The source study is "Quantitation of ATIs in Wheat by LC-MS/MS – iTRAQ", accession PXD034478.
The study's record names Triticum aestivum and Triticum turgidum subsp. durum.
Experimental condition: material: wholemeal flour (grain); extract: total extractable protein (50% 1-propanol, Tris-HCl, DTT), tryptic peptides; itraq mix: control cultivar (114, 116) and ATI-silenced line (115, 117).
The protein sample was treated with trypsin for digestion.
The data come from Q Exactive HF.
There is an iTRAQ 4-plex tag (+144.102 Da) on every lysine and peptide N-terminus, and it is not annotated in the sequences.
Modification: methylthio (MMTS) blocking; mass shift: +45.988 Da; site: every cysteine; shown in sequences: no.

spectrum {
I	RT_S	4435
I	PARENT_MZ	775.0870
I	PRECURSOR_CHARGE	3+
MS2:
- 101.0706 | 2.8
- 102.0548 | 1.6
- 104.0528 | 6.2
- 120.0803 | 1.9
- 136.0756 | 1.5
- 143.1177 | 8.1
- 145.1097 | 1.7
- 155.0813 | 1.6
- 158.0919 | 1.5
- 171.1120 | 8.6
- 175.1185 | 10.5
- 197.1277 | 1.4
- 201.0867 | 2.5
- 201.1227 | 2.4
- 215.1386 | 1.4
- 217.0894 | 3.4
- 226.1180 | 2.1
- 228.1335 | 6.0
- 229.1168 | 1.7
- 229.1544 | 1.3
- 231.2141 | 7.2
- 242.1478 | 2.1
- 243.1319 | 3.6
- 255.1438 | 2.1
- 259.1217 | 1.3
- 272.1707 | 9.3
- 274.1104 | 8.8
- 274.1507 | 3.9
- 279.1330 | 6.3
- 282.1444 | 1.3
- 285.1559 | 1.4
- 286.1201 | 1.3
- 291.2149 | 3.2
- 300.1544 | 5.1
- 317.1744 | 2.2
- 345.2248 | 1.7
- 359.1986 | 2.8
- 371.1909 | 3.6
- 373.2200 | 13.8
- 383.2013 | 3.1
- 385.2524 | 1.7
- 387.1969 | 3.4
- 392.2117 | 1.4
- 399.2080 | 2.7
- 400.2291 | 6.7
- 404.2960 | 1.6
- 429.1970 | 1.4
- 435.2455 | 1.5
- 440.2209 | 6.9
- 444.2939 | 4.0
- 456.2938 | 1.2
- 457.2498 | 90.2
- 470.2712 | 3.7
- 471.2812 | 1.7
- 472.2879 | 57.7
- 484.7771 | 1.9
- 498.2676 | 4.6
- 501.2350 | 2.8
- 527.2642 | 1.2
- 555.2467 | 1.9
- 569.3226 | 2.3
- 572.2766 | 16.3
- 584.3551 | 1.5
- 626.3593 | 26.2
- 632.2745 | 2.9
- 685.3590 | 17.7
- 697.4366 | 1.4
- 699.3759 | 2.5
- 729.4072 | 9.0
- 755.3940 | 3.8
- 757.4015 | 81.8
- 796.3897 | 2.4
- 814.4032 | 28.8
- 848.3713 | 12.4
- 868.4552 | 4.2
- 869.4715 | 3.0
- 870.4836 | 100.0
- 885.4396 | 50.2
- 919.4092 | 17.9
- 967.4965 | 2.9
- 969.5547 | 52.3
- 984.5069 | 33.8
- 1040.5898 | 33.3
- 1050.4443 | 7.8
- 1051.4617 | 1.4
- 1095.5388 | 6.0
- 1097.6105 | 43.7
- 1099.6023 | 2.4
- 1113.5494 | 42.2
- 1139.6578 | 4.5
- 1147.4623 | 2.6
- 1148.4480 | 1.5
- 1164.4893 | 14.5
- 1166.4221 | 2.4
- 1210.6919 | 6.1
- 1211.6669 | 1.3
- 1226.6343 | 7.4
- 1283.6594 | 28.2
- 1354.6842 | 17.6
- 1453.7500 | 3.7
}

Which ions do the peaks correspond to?
mz,ion
175.1185,y1 +R
400.2291,y3 +PQ
457.2498,y4 +G
572.2766,y5 +D
685.3590,y6 +I
814.4032,y7 +E
885.4396,y8 +A
984.5069,y9 +V
1113.5494,y10 +E
1226.6343,y11 +I
1283.6594,y12 +G
1354.6842,y13 +A
1453.7500,y14 +V
274.1507,b1 +E
373.2200,b2 +V
472.2879,b3 +V
626.3593,b5 +PG
757.4015,b6 +M
870.4836,b7 +I
969.5547,b8 +V
1040.5898,b9 +A
1097.6105,b10 +G
1210.6919,b11 +I
158.0919,y1-17
383.2013,y3-17
440.2209,y4-17
555.2467,y5-17
796.3897,y7-18
1095.5388,y10-18
345.2248,a2
444.2939,a3
729.4072,a6
143.1177,int VA-28
155.0813,int PG
171.1120,int VA
197.1277,int VP
201.0867,int AE
201.1227,int EV-28
215.1386,int IE-28
226.1180,int PQ
228.1335,int VAG
229.1168,int EV
242.1478,int AGI
243.1319,int IE
282.1444,int GIE-18
286.1201,int PGM
300.1544,int GIE
371.1909,int AGIE
429.1970,int EVAE
101.0706,Imm-Q
102.0548,Imm-E
104.0528,Imm-M
145.1097,cleaved tag

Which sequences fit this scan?
EVVPGMIVAGIEVAEIDGPQR (prob. 0.98)

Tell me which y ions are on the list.
y1, y3, y4, y5, y6, y7, y8, y9, y10, y11, y12, y13 and y14.

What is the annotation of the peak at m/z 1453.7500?
The ion y14 accounts for m/z 1453.7500: the last 14 residues (VAGIEVAEIDGPQR), charge 1+.

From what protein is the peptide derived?
Uncharacterized protein (TRITD_3Bv1G222500, A0A9R1QSV7, Triticum turgidum), residues 282 to 302; the same sequence is also encoded elsewhere (other genes: 1).

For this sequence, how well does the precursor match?
The expected m/z is 775.0864, making the error +0.7 ppm.